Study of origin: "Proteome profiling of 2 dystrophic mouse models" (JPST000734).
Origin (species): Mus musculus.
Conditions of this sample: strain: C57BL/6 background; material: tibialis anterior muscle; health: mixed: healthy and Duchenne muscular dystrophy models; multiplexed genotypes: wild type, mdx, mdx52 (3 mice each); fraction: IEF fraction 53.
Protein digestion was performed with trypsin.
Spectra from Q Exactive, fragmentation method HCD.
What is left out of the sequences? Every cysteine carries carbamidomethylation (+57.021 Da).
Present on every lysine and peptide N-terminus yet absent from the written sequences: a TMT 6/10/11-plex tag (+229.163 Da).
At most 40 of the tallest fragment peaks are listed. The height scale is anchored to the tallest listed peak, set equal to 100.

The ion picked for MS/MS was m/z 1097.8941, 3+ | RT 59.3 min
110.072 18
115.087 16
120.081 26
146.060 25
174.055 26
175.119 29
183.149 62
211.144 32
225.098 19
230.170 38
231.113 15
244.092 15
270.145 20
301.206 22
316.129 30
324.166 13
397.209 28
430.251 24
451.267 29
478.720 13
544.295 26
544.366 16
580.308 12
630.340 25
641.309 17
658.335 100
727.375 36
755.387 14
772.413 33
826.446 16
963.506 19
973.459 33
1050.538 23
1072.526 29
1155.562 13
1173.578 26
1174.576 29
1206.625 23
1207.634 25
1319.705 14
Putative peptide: AENNPW(diox)VTPIADQFQLGVSHVFEYIR (90%)
Mods: dioxidation on W6
Chemical formula: C148[13C]4H224N37[15N]O44
Share of listed intensity explained: 84%
Species: Mus musculus
Order not shown by the fragments: P9-Q15, G17-V18, Y24-I25
Matched peaks:
175.119 y1
451.267 y3
580.308 y4
727.375 y5
826.446 y6
963.506 y7
1050.538 y8
1206.625 y10
1319.705 y11
301.206 b1
430.251 b2
544.295 b3
658.335 b4
755.387 b5
973.459 b6
1072.526 b7
1173.578 b8
641.309 b4-NH3
1155.562 b8-H2O
630.340 a4
183.149 internal-PI-CO
211.144 internal-PI
225.098 internal-SH
244.092 internal-EN
316.129 internal-PW(diox)
324.166 internal-VSH
397.209 internal-PIAD
110.072 imm. H
120.081 imm. F
230.170 intact tag
1174.576 b8 isotope
1207.634 y10 isotope